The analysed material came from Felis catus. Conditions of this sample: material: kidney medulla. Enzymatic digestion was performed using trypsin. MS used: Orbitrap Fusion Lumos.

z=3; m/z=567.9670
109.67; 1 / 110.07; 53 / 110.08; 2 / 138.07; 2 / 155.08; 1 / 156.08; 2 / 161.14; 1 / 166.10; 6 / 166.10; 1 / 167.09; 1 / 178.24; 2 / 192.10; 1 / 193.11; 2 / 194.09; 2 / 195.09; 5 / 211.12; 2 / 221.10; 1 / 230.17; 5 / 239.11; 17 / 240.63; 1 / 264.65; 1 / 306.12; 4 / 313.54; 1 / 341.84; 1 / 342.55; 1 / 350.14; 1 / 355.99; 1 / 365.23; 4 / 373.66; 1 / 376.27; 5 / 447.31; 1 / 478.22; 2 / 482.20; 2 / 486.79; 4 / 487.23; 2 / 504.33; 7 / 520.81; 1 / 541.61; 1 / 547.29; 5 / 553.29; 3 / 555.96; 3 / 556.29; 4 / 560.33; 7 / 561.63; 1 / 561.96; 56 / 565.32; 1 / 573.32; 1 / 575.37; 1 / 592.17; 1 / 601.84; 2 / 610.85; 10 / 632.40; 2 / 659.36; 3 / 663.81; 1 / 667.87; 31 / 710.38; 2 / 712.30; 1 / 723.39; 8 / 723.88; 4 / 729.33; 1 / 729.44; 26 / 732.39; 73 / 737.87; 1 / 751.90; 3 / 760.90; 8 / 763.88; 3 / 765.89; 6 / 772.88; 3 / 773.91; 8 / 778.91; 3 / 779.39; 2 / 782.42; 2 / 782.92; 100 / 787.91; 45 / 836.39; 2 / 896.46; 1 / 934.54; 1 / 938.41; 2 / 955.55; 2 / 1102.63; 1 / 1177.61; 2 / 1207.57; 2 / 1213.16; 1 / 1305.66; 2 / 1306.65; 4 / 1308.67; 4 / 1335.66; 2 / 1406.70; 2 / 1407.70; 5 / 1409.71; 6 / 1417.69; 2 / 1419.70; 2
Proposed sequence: HTENTFSRPGAGAK(+229.16) - 99%
Formula: C70[13C]4H117N22[15N]O23; Theoretical neutral mass: 1700.8797 Da; Share of listed intensity explained: 71%; Backbone bonds with an ion: 12 of 13; Neutral mass: 1700.879 Da; Order not fixed by the main ion series: S7-R8
Identified fragments: immonium H (110.07), int(PG) (155.08), a2 (211.12), b2-H2O (221.10), cleaved tag (230.17), b2 (239.11), b3-H2O (350.14), y6(2+) (365.23), y1 (376.27), y2 (447.31), b8-H2O(2+) (478.22), b4 (482.20), y8(2+) (486.79), b8(2+) (487.23), y3 (504.33), y9(2+) (560.33), precursor-H2O(3+) (561.96), y4 (575.37), y10-H2O(2+) (601.84), y10(2+) (610.85), y5 (632.40), y11-NH3(2+) (659.36), b13(2+) (663.81), y11(2+) (667.87), b6-H2O (712.30), y12-H2O(2+) (723.39), y12-NH3(2+) (723.88), y6 (729.44), y12(2+) (732.39), y13-H2O(2+) (773.91), y13(2+) (782.92), y8-NH3 (955.55), y9-NH3 (1102.63)